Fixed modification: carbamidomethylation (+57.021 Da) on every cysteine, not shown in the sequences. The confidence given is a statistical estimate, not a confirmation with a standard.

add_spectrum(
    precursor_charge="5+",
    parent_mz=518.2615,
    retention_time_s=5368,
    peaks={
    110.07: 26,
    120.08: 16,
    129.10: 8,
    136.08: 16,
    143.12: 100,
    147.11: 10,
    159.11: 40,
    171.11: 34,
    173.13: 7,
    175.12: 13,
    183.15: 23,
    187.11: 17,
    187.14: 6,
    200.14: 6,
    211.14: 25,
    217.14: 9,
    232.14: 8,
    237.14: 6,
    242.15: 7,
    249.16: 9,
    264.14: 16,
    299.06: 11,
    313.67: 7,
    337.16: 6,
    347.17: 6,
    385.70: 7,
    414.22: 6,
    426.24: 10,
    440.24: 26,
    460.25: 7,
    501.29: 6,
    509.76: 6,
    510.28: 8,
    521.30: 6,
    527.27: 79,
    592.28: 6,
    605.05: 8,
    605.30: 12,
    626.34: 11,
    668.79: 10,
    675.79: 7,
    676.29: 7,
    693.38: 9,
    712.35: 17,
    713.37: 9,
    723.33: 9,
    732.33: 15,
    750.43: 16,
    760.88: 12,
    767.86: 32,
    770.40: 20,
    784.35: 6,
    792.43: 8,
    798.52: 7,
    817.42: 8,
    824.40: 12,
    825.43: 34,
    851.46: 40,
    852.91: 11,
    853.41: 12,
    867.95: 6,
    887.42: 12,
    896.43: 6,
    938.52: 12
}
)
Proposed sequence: AVAAGHSCVTIGGDHSLALGSVSGHAR
Posterior probability: 90%
Mods: only the fixed ones | Elemental formula: C107H175N37O36S | Calculated monoisotopic mass: 2586.2721 Da | Precursor error: -0.4 ppm | Intensity explained: 48% | Cleavages seen: 12 of 26 | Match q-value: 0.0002 | Species: Gallus gallus | Observed mass: 2586.271 Da | Order taken from the database: A1-V2, A4-V9, G12-A18, G24-A26
Annotated peaks: 175.12 -> y1, 440.24 -> y4, 527.27 -> y5, 264.14 -> y5++, 626.34 -> y6, 313.67 -> y6++, 713.37 -> y7, 770.40 -> y8, 385.70 -> y8++, 760.88 -> y16++, 817.42 -> y17++, 867.95 -> y18++, 171.11 -> b2, 242.15 -> b3, 853.41 -> b9, 852.91 -> b18++, 143.12 -> a2, 159.11 -> int. SV-CO, 187.11 -> int. SV, 337.16 -> int. AAGH, 110.07 -> immonium H

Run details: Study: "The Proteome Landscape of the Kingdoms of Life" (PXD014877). Sample conditions: organism: Gallus gallus; fraction: high-pH fraction 7. Enzymatic digestion was performed using trypsin. Instrument and fragmentation method: Q Exactive, HCD.